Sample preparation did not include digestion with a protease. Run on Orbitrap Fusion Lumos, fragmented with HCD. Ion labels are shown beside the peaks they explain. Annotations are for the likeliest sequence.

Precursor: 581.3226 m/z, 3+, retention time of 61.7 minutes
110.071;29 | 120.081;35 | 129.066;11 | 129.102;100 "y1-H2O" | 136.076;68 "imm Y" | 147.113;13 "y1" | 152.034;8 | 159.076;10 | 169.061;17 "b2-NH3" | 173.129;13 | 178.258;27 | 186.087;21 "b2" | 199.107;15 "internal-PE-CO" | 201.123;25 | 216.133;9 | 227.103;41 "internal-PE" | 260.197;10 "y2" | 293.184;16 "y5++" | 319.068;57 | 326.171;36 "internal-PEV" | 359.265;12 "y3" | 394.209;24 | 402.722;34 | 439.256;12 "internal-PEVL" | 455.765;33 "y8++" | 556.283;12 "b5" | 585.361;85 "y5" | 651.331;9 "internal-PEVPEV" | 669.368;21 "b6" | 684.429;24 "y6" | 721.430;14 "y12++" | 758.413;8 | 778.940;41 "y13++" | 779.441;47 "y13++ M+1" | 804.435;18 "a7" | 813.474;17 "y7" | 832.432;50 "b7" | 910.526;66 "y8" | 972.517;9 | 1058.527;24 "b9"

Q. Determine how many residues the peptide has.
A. Residue count: 15.

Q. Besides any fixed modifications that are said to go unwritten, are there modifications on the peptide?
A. Negative.

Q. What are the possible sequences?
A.
1) GQDVRLYPEVPEVLK: very strong

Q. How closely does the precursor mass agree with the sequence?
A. Expected m/z 581.3210; deviation +2.8 ppm.

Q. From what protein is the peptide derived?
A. Magnesium-dependent phosphatase 1 (MDP1, Q86V88), residues 42 to 56.